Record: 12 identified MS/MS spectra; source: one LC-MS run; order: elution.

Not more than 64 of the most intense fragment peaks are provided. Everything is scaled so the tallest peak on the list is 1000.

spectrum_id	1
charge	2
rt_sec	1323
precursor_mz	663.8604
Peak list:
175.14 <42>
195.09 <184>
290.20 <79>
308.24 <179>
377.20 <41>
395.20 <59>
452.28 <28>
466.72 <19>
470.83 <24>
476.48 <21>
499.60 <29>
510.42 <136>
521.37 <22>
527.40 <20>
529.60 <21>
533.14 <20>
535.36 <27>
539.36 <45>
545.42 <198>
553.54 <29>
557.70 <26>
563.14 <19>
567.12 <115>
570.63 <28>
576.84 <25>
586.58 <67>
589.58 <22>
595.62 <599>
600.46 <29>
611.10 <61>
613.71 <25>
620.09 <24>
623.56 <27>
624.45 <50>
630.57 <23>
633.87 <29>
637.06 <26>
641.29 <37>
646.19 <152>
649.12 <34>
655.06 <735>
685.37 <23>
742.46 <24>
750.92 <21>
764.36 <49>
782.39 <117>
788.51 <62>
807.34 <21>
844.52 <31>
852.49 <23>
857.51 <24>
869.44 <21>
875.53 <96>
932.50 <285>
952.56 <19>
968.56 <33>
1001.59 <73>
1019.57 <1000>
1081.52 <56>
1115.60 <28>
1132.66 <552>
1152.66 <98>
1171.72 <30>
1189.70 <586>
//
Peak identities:
ion	m/z
y1	175.14
y5	545.42
y7	788.51
y8	875.53
y9	932.50
y10	1019.57
y10(2+)	510.42
y11	1132.66
y11(2+)	567.12
y12	1189.70
y12(2+)	595.62
b2	195.09
b3	308.24
b4	395.20
b5	452.28
b6	539.36
b8	782.39
b9	869.44
b10	968.56
b11	1081.52
b12	1152.66
y5-H2O	527.40
y8-H2O	857.51
y10-H2O	1001.59
y11-NH3	1115.60
y12-H2O	1171.72
b3-H2O	290.20
b4-H2O	377.20
b6-H2O	521.37
b8-H2O	764.36
b9-NH3	852.49
p-H2O(2+)	655.06
Candidate: HGISGSKDSVLAR (99%)
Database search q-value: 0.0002

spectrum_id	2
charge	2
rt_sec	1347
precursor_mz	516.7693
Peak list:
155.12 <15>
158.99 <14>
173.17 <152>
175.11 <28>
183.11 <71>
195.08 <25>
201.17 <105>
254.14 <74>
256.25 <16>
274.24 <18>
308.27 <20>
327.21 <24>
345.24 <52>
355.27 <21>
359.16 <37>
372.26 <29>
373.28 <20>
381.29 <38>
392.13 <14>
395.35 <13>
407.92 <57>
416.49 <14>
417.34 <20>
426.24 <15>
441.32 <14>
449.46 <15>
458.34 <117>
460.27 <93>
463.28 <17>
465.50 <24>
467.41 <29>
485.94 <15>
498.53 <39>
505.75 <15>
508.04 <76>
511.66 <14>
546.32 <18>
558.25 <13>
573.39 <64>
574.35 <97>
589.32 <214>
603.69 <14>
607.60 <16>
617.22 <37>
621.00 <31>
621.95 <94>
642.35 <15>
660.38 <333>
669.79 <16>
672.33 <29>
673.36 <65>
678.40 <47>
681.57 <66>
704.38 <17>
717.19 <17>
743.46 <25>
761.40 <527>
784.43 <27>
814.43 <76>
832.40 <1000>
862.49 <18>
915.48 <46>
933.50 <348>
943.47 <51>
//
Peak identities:
ion	m/z
y1	175.11
y2	274.24
y4	460.27
y5	589.32
y6	660.38
y7	761.40
y7(2+)	381.29
y8	832.40
y9	933.50
y9(2+)	467.41
b2	201.17
b6	573.39
y3-H2O	327.21
y7-H2O	743.46
y8-H2O	814.43
y9-H2O	915.48
y9-H2O(2+)	458.34
b2-H2O	183.11
b3-H2O	254.14
b4-H2O	355.27
a2	173.17
Candidate: VTATAEDAVR (99%)
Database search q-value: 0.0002

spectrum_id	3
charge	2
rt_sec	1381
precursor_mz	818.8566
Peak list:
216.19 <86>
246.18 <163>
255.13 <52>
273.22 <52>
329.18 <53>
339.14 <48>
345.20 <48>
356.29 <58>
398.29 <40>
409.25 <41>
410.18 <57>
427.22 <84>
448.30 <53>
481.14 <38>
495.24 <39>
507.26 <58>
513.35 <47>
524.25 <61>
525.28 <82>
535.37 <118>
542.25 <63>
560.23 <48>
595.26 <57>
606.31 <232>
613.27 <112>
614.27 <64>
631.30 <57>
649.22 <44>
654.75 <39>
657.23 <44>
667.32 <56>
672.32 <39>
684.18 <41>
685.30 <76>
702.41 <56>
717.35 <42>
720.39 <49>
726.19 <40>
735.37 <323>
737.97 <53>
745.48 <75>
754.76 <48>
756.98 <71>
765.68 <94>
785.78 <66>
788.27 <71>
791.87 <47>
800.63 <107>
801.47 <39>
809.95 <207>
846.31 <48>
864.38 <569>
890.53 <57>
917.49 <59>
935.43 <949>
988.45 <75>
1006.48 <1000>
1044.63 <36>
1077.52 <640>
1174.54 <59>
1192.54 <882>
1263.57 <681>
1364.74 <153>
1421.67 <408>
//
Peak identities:
ion	m/z
y2	246.18
y4	448.30
y5	535.37
y6	606.31
y7	735.37
y8	864.38
y9	935.43
y10	1006.48
y11	1077.52
y12	1192.54
y13	1263.57
y14	1364.74
y15	1421.67
b2	216.19
b3	273.22
b6	560.23
b7	631.30
b8	702.41
y7-H2O	717.35
y8-H2O	846.31
y9-H2O	917.49
y10-H2O	988.45
y12-H2O	1174.54
b3-H2O	255.13
b4-H2O	356.29
b5-H2O	427.22
b6-H2O	542.25
b7-H2O	613.27
b8-NH3	685.30
a9	745.48
p-H2O(2+)	809.95
Candidate: TNGTADAAAEEASSDAR (99%)
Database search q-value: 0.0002

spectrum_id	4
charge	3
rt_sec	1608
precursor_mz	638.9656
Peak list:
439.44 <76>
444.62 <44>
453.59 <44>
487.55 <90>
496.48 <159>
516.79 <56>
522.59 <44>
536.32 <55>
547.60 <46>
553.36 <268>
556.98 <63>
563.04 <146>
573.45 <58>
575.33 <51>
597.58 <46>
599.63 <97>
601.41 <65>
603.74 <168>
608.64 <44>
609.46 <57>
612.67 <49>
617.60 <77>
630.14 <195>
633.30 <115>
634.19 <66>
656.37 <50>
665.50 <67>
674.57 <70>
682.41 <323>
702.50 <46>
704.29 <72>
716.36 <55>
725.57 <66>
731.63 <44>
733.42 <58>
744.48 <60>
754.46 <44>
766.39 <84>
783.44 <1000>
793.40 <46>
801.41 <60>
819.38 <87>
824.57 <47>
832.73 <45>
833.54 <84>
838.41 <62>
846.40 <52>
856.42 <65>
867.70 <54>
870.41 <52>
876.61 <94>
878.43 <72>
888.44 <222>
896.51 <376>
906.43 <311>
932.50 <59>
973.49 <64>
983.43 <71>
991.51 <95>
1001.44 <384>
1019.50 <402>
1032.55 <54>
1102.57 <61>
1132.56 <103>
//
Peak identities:
ion	m/z
y3	439.44
y4	553.36
y5	682.41
y6	783.44
y7	896.51
y12(2+)	725.57
y15(2+)	876.61
b6	704.29
b7	819.38
b8	906.43
b9	1019.50
b10	1132.56
y4-NH3	536.32
y6-NH3	766.39
y8-H2O(2+)	496.48
b7-H2O	801.41
b8-H2O	888.44
a9 or y8-H2O	991.51
p-H2O(3+)	633.30
Candidate: YSSQHTDSIITENYTR (99%)
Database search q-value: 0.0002

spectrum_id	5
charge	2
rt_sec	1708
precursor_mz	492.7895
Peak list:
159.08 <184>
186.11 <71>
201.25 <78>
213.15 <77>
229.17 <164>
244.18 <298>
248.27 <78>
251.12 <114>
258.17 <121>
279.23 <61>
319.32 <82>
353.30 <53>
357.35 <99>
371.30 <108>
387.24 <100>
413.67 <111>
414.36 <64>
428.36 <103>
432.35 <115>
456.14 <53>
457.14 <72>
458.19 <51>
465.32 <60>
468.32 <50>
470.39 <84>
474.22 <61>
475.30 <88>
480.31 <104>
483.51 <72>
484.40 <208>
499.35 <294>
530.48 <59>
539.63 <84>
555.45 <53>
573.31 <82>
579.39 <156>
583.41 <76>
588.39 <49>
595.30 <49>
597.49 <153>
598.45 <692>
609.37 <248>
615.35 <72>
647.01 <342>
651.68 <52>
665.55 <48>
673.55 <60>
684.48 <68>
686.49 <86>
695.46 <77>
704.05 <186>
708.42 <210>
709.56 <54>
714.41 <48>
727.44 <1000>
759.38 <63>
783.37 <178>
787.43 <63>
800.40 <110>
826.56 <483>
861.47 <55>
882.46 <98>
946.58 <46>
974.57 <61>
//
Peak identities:
ion	m/z
y2	244.18
y3	357.35
y4	428.36
y5	499.35
y6	598.45
y7	727.44
y8	826.56
b2	159.08
b3	258.17
b4	387.24
b5-H2O	468.32
Candidate: SAVEVAALPK (99%)
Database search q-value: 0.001

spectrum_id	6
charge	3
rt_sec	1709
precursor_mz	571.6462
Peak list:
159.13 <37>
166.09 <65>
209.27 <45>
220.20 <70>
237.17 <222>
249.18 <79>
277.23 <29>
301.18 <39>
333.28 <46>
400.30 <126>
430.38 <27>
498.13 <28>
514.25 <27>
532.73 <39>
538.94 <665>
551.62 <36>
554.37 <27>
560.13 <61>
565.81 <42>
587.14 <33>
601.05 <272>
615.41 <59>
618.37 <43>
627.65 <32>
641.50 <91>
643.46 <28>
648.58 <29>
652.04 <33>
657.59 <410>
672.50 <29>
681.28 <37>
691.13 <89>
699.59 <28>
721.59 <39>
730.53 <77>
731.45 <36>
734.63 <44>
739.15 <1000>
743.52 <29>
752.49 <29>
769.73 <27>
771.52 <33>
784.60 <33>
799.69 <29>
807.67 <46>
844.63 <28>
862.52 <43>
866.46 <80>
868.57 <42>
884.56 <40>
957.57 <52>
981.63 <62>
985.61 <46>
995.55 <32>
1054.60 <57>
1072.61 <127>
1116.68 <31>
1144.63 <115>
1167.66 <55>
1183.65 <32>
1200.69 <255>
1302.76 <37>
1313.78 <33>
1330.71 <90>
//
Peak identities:
ion	m/z
y2	333.28
y5	615.41
y6	771.52
y7	884.56
y8	985.61
y9	1072.61
y11	1200.69
y11(2+)	601.05
y12	1313.78
y12(2+)	657.59
y13(2+)	739.15
y14(2+)	807.67
y14(3+)	538.94
b2	237.17
b3	400.30
b6	641.50
b13(2+)	691.13
y9-H2O	1054.60
y11-NH3	1183.65
a2	209.27
immonium W	159.13
Candidate: VHYLGASTLRPNAWK (99%)
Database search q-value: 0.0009

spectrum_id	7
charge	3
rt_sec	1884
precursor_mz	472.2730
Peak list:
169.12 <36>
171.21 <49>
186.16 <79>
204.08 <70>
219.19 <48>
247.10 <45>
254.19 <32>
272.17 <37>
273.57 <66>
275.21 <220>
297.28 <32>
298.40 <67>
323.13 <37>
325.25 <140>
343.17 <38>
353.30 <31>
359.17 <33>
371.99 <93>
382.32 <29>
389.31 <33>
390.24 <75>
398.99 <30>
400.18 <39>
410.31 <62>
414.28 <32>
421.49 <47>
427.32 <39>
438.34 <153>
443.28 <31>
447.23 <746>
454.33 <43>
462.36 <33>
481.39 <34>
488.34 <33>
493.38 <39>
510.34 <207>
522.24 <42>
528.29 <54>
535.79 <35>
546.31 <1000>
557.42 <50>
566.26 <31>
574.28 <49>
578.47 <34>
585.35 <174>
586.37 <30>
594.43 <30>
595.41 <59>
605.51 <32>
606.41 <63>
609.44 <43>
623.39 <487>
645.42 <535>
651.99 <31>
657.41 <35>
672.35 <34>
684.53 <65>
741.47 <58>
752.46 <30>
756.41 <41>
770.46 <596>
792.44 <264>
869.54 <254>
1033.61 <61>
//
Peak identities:
ion	m/z
y2	204.08
y3	275.21
y4	390.24
y5	447.23
y6	546.31
y7	645.42
y8	792.44
y11	1033.61
b4	382.32
b6	510.34
b7	623.39
b8	770.46
b9	869.54
y6-H2O	528.29
b2-NH3	169.12
b8-H2O	752.46
Candidate: GKPVGALFVVGDAGK (99%)
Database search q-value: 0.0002

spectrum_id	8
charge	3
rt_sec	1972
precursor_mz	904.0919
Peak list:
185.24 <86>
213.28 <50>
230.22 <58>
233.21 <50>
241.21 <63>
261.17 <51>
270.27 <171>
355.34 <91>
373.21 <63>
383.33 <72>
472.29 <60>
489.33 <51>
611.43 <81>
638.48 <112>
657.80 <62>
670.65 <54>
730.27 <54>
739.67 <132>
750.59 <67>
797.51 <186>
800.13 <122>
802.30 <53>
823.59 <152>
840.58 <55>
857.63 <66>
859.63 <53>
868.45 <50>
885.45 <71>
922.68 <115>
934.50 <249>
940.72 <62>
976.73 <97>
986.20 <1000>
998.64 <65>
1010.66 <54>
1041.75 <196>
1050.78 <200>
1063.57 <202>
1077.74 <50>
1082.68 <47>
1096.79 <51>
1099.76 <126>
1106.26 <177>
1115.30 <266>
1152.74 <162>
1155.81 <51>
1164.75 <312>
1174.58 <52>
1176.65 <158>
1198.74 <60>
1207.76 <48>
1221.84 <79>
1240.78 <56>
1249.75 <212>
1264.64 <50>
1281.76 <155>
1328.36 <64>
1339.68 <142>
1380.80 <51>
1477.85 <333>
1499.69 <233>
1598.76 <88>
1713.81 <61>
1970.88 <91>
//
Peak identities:
ion	m/z
y7	797.51
y8	934.50
y9	1063.57
y10	1176.65
y11	1339.68
y11(2+)	670.65
y12	1499.69
y12(2+)	750.59
y13	1598.76
y13(2+)	800.13
y14	1713.81
y14(2+)	857.63
y16(3+)	657.80
y18(2+)	1115.30
y19(2+)	1164.75
y21(2+)	1249.75
b2	213.28
b3	270.27
b4	383.33
y18-H2O(2+)	1106.26
y21-H2O(2+)	1240.78
a2	185.24
a4	355.34
b6 or y5	611.43
b17(2+) or y16(2+)	986.20
b18-H2O(2+) or y17-H2O(2+)	1041.75
y17(2+) or b18(2+)	1050.78
y16 or b17	1970.88
Candidate: LVGLVEEPC[Carbamidomethyl]DVC[Carbamidomethyl]YLEHGEAEVHR (99%)
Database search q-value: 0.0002

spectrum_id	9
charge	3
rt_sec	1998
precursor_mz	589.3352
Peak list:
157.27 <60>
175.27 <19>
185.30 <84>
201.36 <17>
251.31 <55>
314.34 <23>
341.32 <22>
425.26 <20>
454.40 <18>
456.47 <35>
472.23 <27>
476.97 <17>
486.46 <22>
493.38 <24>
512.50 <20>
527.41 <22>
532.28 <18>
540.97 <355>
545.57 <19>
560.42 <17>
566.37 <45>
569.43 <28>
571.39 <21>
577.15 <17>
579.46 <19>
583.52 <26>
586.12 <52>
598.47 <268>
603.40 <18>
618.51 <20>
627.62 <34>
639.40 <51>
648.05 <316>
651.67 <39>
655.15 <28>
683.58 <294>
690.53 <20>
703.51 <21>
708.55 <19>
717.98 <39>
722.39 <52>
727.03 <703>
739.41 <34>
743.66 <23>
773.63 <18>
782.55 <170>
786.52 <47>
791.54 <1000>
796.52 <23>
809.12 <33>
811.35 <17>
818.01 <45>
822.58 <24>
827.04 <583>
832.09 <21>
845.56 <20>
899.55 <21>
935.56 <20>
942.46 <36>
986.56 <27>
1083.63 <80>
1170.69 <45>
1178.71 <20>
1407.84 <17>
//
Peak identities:
ion	m/z
y4	456.47
y5	569.43
y10(2+)	540.97
y11(2+)	598.47
y12(2+)	648.05
y13(2+)	683.58
y14(2+)	727.03
y15(2+)	791.54
y16(2+)	827.04
b2	185.30
b3	314.34
b5	472.23
b6	571.39
b14	1407.84
y3-H2O	341.32
y7-NH3	822.58
y14-H2O(2+)	717.98
y15-H2O(2+)	782.55
y16-H2O(2+)	818.01
p-H2O(3+)	583.52
Candidate: LAESAVDGAINRIPALR (99%)
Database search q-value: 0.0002

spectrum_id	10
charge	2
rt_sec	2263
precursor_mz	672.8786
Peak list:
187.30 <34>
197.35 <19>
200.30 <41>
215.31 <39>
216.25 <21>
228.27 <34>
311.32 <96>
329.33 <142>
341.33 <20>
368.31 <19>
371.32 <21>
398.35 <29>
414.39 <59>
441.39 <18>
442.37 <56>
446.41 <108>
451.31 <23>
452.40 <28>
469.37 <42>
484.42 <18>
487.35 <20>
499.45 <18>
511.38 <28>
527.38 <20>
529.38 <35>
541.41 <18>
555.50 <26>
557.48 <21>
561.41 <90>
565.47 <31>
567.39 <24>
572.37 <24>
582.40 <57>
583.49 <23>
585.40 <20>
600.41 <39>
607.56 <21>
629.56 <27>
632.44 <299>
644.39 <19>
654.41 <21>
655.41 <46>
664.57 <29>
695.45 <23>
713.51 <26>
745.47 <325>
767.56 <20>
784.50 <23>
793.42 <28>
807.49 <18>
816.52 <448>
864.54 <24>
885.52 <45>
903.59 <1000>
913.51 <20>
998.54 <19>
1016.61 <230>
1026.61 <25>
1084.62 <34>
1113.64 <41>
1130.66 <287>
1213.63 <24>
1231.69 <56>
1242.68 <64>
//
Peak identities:
ion	m/z
y4	446.41
y5	561.41
y6	632.44
y7	745.47
y8	816.52
y9	903.59
y9(2+)	452.40
y10	1016.61
y11	1130.66
y12	1231.69
b2	215.31
b3	329.33
b4	442.37
b5	529.38
b6	600.41
b7	713.51
b8	784.50
y9-H2O	885.52
y11-NH3	1113.64
b3-H2O	311.32
b5-H2O	511.38
b6-H2O	582.40
b7-H2O	695.45
b8-NH3	767.56
a2	187.30
a4	414.39
Candidate: LTNLSAIADALSR (99%)
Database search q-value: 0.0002

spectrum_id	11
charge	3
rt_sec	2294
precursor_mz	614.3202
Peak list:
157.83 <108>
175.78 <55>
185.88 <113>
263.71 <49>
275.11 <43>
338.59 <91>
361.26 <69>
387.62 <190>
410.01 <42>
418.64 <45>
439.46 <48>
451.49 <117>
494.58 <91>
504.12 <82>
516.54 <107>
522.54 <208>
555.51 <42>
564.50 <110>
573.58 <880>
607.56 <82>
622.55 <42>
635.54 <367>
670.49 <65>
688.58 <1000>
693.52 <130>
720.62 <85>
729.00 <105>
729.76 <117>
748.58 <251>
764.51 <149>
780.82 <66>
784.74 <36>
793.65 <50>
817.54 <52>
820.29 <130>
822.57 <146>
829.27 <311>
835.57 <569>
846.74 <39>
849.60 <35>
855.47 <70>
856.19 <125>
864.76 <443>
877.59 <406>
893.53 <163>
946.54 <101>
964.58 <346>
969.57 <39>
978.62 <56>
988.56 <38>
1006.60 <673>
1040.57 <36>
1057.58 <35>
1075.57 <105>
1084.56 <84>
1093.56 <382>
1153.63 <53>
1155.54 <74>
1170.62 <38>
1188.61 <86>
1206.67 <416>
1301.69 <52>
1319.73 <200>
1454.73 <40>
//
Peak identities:
ion	m/z
y3	387.62
y4	516.54
y5	573.58
y6	688.58
y7	835.57
y7(2+)	418.64
y8	964.58
y9	1093.56
y10	1206.67
y11	1319.73
y12(2+)	729.00
y13(2+)	793.65
y14(2+)	829.27
y15(2+)	864.76
b5	522.54
b6	635.54
b7	748.58
b8	877.59
b8(2+)	439.46
b9	1006.60
b9(2+)	504.12
b10	1153.63
b13	1454.73
y5-H2O	555.51
y6-H2O	670.49
y7-H2O	817.54
y8-H2O	946.54
y9-H2O	1075.57
y14-H2O(2+)	820.29
y15-H2O(2+)	855.47
b9-H2O	988.56
a6	607.56
Candidate: LAAEHLLEEFDGELVR (99%)
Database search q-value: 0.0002

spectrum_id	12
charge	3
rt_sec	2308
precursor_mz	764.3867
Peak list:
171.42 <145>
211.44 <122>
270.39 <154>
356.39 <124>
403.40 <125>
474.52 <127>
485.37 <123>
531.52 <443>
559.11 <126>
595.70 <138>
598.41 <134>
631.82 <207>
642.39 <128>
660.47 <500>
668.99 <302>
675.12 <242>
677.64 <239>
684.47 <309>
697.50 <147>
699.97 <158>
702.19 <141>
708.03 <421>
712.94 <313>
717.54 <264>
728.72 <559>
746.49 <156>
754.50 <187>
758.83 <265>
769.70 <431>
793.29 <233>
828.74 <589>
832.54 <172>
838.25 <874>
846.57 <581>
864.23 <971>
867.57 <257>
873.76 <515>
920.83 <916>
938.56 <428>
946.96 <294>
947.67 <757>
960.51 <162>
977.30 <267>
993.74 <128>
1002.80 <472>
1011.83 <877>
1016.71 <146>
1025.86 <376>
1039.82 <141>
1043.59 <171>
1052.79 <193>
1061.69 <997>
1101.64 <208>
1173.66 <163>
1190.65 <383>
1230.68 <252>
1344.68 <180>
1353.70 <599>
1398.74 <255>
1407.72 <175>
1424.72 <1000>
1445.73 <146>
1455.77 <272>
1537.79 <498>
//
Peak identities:
ion	m/z
y3	403.40
y5	660.47
y6	846.57
y7	947.67
y7(2+)	474.52
y8	1061.69
y9	1190.65
y9(2+)	595.70
y10	1353.70
y10(2+)	677.64
y11	1424.72
y11(2+)	712.94
y12	1537.79
y12(2+)	769.70
y13(2+)	838.25
y13(3+)	559.11
y14(2+)	873.76
y15(2+)	946.96
y15(3+)	631.82
y16(2+)	1011.83
y16(3+)	675.12
y17(3+)	708.03
b3	270.39
b7	754.50
b8	867.57
b9	938.56
b10	1101.64
b11	1230.68
b12	1344.68
b13	1445.73
y5-H2O	642.39
y8-H2O	1043.59
y9-NH3	1173.66
y11-NH3	1407.72
y4 or y8(2+)	531.52
p-H2O(3+)	758.83
Candidate: GLVEFAHLAYENTWEKLDR (99%)
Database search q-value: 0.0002

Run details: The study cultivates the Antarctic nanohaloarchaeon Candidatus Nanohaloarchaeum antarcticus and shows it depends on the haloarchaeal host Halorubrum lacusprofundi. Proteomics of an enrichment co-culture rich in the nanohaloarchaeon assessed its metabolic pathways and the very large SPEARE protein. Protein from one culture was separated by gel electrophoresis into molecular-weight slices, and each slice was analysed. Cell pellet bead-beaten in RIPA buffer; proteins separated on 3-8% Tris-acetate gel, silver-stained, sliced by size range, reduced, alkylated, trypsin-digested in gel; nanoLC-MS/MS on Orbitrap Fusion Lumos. Experimental condition: run type: fraction series; organism: Candidatus Nanohaloarchaeum antarcticus with Halorubrum lacusprofundi (enrichment co-culture); material: cells (whole cell protein extract); extract: SDS-PAGE gel slice, in-gel trypsin digest; fraction: gel slice below 52 kDa. The proteins underwent trypsin digestion. These spectra were measured on Orbitrap Fusion Lumos. Fragment tolerance: 0.5 m/z.